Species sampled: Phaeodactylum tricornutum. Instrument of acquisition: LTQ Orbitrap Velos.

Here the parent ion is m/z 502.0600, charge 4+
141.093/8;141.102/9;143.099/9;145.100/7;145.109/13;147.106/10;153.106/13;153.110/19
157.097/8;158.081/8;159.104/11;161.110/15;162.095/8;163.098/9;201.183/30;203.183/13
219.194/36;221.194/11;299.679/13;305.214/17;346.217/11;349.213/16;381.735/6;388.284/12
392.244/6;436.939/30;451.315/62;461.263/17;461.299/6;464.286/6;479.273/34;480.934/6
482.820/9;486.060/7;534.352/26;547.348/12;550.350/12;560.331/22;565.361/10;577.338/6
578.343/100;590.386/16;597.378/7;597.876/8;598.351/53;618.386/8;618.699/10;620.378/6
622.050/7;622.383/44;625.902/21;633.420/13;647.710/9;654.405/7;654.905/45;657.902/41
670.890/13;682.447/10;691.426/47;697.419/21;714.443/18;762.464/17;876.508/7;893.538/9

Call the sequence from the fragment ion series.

The 4+ precursor ion, m/z 502.0600, has neutral mass 2004.211 Da.

From a start of water plus a proton (19.018), the y ions read from the C-terminal end:
y1 451.315: +432.297 = K(+304.21)
y2 598.351: +147.036 = M(+15.99)
y3 697.419: +99.068 = V
Delta mass, final y ion to intact peptide (MH+): 1307.80 = an unassigned stretch

b ladder as read from the N-terminus, with a proton (1.007) as the base:
b1 392.244: +391.237 = S with the terminal +304.21
b2 479.273: +87.029 = S
b3 578.343: +99.070 = V
b4 691.426: +113.083 = L/I
b5 762.464: +71.038 = A
b6 876.508: +114.044 = N

The complement of y 697.419 lies 432.30 from b 876.508: K(+304.21)

The spectrum matches (+304.21)-SSVLANK(+304.21)VM(+15.99)K(+304.21), whose calculated mass is 2004.217 Da. The mass differences alone cannot distinguish L from I.

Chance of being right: 99%
Ion assignments:
451.315,y1
598.351,y2
299.679,y2^2+
697.419,y3
349.213,y3^2+
565.361,y4^2+
622.383,y5^2+
657.902,y6^2+
714.443,y7^2+
392.244,b1
479.273,b2
578.343,b3
691.426,b4
762.464,b5
876.508,b6
654.905,b7^2+
534.352,y2-CH4SO
633.420,y3-CH4SO
590.386,y5-CH4SO^2+
625.902,y6-CH4SO^2+
682.447,y7-CH4SO^2+
461.263,b2-H2O
560.331,b3-H2O
550.350,a3
486.060,precursor-CH4SO^4+
547.348,int(NK(+304.21))
618.386,int(ANK(+304.21))
305.214,intact tag